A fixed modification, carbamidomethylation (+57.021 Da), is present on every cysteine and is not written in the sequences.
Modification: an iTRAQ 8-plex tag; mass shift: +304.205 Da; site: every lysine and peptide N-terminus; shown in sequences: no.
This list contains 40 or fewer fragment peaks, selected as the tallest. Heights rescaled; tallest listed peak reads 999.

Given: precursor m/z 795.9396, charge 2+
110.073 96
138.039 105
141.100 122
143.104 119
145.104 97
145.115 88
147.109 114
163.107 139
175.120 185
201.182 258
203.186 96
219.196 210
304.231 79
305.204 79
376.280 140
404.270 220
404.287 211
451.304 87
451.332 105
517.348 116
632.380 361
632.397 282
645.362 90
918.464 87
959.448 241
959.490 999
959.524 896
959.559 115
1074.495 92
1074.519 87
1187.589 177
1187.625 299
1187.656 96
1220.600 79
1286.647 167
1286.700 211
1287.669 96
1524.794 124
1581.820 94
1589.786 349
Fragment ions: y1 175.120, y9 959.490, y10 1074.519, y11 1187.625, b1 404.287, b3 632.397, a1 376.280
Top hit: VLDPAFQGVGQR (confidence 90%)
Elemental formula: C64[13C]7H115N20[15N]O20
Backbone bonds with an ion: 4 of 11

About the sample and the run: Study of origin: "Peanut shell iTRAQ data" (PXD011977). Organism of origin: Arachis hypogaea. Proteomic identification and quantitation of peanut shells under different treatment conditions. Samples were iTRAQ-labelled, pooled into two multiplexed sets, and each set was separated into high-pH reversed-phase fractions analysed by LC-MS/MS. Recorded for this sample: run type: fraction series; material: shell; extract: high-pH reversed-phase peptide fraction; itraq channels: mixed treatment conditions. Digestion protease: trypsin. Acquisition instrument: TripleTOF 5600.